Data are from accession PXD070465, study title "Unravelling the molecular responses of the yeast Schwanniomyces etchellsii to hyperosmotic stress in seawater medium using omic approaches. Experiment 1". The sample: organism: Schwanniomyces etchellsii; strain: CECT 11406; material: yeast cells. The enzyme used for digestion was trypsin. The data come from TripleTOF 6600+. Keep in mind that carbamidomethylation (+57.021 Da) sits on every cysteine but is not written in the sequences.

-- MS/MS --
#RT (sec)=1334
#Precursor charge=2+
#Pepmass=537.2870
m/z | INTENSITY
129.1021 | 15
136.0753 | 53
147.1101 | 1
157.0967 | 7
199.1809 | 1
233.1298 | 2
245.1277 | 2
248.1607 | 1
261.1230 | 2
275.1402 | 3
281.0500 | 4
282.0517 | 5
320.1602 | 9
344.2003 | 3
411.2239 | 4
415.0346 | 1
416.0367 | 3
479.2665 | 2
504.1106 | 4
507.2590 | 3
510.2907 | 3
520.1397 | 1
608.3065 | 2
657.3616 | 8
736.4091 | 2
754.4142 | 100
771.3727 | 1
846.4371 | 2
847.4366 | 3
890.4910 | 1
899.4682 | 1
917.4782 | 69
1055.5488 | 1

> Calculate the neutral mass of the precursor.
The expression (m/z − 1.00728) × 2 evaluates to 1072.559 Da.

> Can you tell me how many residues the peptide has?
The peptide is 9 residues long.

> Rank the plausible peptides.
GVYPFVYTK, very high, 99%

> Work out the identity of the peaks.
| m/z | ion |
|---|---|
| 248.16 | y(2) +TK |
| 411.22 | y(3) +Y |
| 510.29 | y(4) +V |
| 657.36 | y(5) +F |
| 754.41 | y(6) +P |
| 917.48 | y(7) +Y |
| 157.10 | b(2) +GV |
| 320.16 | b(3) +Y |
| 736.41 | y(6)-18 |
| 899.47 | y(7)-18 |
| 129.10 | a(2) |
| 233.13 | int. YP-28 |
| 245.13 | int. PF |
| 261.12 | int. YP |
| 507.26 | int. VYPF |
| 608.31 | int. PFVYT |
| 136.08 | imm Y |

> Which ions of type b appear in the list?
b2 and b3.

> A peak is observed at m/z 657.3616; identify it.
m/z 657.3616 is y(5): the last 5 residues (FVYTK), charge 1+.